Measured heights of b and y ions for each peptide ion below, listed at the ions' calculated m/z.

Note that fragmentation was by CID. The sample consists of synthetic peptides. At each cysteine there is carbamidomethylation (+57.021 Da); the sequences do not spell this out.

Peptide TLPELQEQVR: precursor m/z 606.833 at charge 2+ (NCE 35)
402.246 <1>(y3)  499.767 <100>(y8(2+))  531.289 <1>(y4)  659.347 <2>(y5)  772.431 <1>(y6)  998.527 <7>(y8)

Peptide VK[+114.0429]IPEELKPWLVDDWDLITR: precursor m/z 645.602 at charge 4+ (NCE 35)
251.671 <1>(y4(2+))  276.167 <21>(y2)  309.184 <2>(y5(2+))  341.200 <2>(b5(2+))  342.214 <4>(b2)  389.251 <48>(y3)
402.224 <9>(y6(2+))  405.721 <1>(b6(2+))  455.298 <11>(b3)  459.738 <5>(y7(2+))  462.263 <3>(b7(2+))  483.282 <5>(b11(3+))
502.335 <41>(y4)  516.305 <19>(b12(3+))  517.251 <23>(y8(2+))  526.311 <8>(b8(2+))  554.647 <6>(b13(3+))  566.785 <6>(y9(2+))
574.837 <2>(b9(2+))  592.989 <6>(b14(3+))  617.362 <73>(y5)  623.327 <2>(y10(2+))  633.672 <6>(y15(3+))  655.016 <11>(b15(3+))
667.877 <13>(b10(2+))  681.393 <2>(b5)  693.358 <12>(b16(3+))  716.367 <5>(y11(2+))  724.419 <100>(b11(2+))  731.053 <44>(b17(3+))
746.732 <1>(y18(3+))  764.893 <3>(y12(2+))  768.747 <30>(b18(3+))  773.953 <58>(b12(2+))  802.430 <28>(b19(3+))  803.441 <20>(y6)
810.436 <5>(b6)  828.941 <2>(y13(2+))  831.467 <24>(b13(2+))  885.483 <1>(y14(2+))  888.980 <35>(b14(2+))  918.468 <8>(y7)
923.520 <10>(b7)  982.020 <4>(b15(2+))  1033.495 <16>(y8)  1039.533 <19>(b16(2+))  1096.075 <17>(b17(2+))

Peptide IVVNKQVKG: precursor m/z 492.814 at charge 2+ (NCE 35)
204.134 <12>(y2)  213.160 <48>(b2)  303.203 <4>(y3)  312.228 <5>(b3)  337.203 <5>(y6(2+))  386.737 <87>(y7(2+))
426.271 <3>(b4)  431.261 <8>(y4)  436.272 <51>(y8(2+))  455.298 <17>(b8(2+))  554.366 <5>(b5)  559.356 <12>(y5)
673.399 <41>(y6)  682.425 <8>(b6)  772.468 <100>(y7)  781.493 <38>(b7)  871.536 <5>(y8)

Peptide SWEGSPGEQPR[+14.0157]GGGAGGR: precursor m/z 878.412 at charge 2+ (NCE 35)
274.119 <4>(b2)  360.199 <1>(y4)  417.220 <1>(y5)  463.749 <20>(y10(2+))  474.242 <5>(y6)  531.263 <27>(y7)
547.215 <2>(b5)  556.781 <3>(y12(2+))  605.308 <17>(y13(2+))  641.794 <3>(b12(2+))  648.824 <6>(y14(2+))  670.305 <1>(b13(2+))
677.335 <100>(y15(2+))  734.334 <1>(b15(2+))  741.856 <10>(y16(2+))  798.433 <6>(y9)  830.332 <4>(b8)  834.896 <3>(y17(2+))
926.492 <8>(y10)  958.390 <3>(b9)  1209.608 <2>(y13)  1225.560 <9>(b11)  1282.581 <2>(b12)  1339.603 <1>(b13)
1396.624 <2>(b14)  1467.661 <2>(b15)  1581.704 <5>(b17)

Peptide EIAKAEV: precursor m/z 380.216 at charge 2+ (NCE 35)
118.086 <22>(y1)  243.134 <5>(b2)  247.129 <3>(y2)  318.166 <100>(y3)  321.676 <57>(b6(2+))  446.261 <24>(y4)
517.298 <24>(y5)  642.346 <11>(b6)

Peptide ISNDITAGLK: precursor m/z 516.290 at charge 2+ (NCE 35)
147.113 <2>(y1)  201.123 <27>(b2)  260.197 <10>(y2)  315.166 <6>(b3)  359.211 <8>(y7(2+))  416.232 <11>(y8(2+))
459.748 <4>(y9(2+))  489.303 <6>(y5)  772.384 <4>(b8)  831.457 <100>(y8)  885.468 <6>(b9)

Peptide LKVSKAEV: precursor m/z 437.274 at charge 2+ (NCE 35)
242.186 <27>(b2)  341.255 <9>(b3)  378.734 <13>(b7(2+))  380.732 <19>(y7(2+))  428.287 <15>(b4)  446.261 <2>(y4)
533.293 <24>(y5)  556.382 <2>(b5)  627.419 <2>(b6)  632.361 <100>(y6)  756.461 <4>(b7)  760.456 <2>(y7)